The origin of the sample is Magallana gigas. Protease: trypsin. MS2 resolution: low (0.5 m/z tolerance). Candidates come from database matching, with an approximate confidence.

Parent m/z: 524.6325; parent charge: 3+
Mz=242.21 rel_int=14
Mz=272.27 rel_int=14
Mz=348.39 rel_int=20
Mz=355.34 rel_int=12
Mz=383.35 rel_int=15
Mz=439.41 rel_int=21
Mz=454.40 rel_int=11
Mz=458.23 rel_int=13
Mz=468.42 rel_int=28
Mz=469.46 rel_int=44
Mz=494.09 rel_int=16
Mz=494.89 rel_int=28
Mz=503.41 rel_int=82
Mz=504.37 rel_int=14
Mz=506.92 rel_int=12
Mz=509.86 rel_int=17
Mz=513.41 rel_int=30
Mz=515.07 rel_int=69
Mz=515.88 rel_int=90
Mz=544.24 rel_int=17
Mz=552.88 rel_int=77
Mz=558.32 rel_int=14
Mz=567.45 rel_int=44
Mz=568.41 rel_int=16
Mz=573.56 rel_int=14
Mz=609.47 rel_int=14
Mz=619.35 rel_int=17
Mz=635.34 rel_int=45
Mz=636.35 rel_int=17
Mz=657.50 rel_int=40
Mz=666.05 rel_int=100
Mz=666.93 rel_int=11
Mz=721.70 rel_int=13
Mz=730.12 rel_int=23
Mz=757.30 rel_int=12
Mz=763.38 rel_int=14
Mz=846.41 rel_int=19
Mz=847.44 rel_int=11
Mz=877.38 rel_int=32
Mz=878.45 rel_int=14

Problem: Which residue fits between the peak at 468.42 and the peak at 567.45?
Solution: Observed difference: 99.03. Matching residue: valine (V). Residue mass: 99.07.

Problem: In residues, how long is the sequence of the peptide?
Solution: Residue count: 13.

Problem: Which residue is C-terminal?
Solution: Residue: lysine (K).

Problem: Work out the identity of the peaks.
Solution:
b2 242.21
b6++ 348.39
b3 355.34
y7++ 439.41
b4 468.42
b8++ 469.46
y8++ 503.41
y9++ 552.88
b5 567.45
b5 isotope 568.41
y10++ 609.47
y5 635.34
y5 isotope 636.35
y11++ 666.05
y12++ 730.12
y6 763.38
y7 877.38
y7 isotope 878.45

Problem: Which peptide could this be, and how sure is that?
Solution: IKLLVQNQDEMLK
Conf.: 99%

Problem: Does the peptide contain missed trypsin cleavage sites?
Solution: Yes: after K2 (1 in all).

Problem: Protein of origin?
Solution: ADP/ATP translocase (CGI_10025401, K1R0Y9), residues 32 to 44; it is shared, with other genes numbering 2.